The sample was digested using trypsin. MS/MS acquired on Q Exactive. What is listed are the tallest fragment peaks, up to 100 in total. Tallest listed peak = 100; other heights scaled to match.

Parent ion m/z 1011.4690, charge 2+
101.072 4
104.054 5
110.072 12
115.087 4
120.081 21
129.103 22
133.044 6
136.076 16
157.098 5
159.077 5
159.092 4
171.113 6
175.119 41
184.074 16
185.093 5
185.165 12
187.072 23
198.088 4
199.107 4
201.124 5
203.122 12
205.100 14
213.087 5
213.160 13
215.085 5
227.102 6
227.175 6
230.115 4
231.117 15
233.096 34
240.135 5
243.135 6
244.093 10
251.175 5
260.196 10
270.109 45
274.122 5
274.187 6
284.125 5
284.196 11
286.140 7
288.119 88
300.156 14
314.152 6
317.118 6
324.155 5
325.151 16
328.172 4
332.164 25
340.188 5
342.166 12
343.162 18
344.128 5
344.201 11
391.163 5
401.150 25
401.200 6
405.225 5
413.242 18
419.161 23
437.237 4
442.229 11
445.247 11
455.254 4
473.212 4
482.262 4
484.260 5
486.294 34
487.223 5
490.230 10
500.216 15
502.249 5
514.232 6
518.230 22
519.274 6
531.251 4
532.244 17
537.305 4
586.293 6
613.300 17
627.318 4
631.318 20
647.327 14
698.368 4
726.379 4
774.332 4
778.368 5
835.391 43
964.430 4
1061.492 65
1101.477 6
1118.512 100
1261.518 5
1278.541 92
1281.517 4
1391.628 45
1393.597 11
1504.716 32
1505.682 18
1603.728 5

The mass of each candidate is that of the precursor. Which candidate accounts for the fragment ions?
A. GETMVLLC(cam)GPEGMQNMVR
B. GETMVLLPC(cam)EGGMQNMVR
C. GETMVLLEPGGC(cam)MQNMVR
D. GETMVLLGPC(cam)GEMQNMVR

Select A (GETMVLLC(cam)GPEGMQNMVR).

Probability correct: 99%
Ions assigned: 101.072: immonium Q; 104.054: immonium M; 133.044: immonium C(cam); 159.077: a2; 175.119: y1; 185.165: VL-CO internal; 187.072: b2; 199.107: PE-CO internal; 203.122: MV-CO internal; 205.100: TM-CO internal; 213.160: VL internal; 215.085: TM-H2O internal; 227.102: PE internal; 227.175: LL internal; 231.117: MV internal; 233.096: TM internal; 270.109: b3-H2O; 274.122: LC(cam) internal; 274.187: y2; 284.125: GPE internal; 288.119: b3; 314.152: TMV-H2O internal; 332.164: TMV internal; 344.201: MVL internal; 391.163: a4; 401.150: b4-H2O; 405.225: y3; 419.161: b4; 445.247: TMVL internal; 500.216: b5-H2O; 502.249: y4-NH3; 518.230: b5; 519.274: y4; 531.251: y9++; 613.300: b6-H2O; 631.318: b6; 647.327: y5; 726.379: b7-H2O; 778.368: y6; 835.391: y7; 964.430: y8; 1061.492: y9; 1101.477: y10-NH3; 1118.512: y10; 1261.518: y11-NH3; 1278.541: y11; 1391.628: y12; 1504.716: y13